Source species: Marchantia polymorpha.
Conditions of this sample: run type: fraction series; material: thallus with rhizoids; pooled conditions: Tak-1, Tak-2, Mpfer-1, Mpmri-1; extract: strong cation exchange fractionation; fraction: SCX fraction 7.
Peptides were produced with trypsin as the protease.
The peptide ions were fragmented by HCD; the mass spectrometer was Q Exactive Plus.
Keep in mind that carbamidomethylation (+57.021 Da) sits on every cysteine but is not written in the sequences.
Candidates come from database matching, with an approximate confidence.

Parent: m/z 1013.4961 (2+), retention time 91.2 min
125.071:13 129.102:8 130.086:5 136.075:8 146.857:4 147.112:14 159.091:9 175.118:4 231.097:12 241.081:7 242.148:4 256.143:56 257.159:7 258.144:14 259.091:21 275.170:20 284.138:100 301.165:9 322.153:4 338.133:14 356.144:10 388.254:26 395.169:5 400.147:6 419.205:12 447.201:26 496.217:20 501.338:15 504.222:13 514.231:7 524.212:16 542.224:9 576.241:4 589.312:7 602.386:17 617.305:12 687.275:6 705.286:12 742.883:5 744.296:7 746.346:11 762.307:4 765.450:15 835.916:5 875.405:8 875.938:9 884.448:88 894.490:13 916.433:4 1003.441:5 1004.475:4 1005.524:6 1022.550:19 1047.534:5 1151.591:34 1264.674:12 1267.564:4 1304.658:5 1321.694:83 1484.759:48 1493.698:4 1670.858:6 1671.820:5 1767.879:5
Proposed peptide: EEPWYGLEQEYTLLQK
Estimated confidence: 50%
Next best: EEPWYGIEQEYTLLQK (prob. 50%)
Mass alone cannot separate the I and L versions.
Precursor neutral mass: 2024.978 Da
Interpreted peaks under the best match: 147.11: y1 | 275.17: y2 | 388.25: y3 | 501.34: y4 | 602.39: y5 | 765.45: y6 | 894.49: y7 | 1022.55: y8 | 1151.59: y9 | 1264.67: y10 | 1321.69: y11 | 1484.76: y12 | 742.88: y12++ | 835.92: y13++ | 1767.88: y14 | 884.45: y14++ | 259.09: b2 | 356.14: b3 | 542.22: b4 | 705.29: b5 | 762.31: b6 | 129.10: y1-H2O | 130.09: y1-NH3 | 257.16: y2-H2O | 258.14: y2-NH3 | 1005.52: y8-NH3 | 1304.66: y11-NH3 | 875.94: y14-NH3++ | 241.08: b2-H2O | 338.13: b3-H2O | 524.21: b4-H2O | 687.28: b5-H2O | 744.30: b6-H2O | 231.10: a2 | 514.23: a4 | 242.15: internal-LQ | 256.14: internal-PW-CO | 284.14: internal-PW | 447.20: internal-PWY | 504.22: internal-PWYG | 576.24: internal-EPWY | 617.31: internal-PWYGL | 746.35: internal-PWYGLE | 136.08: imm. Y | 159.09: imm. W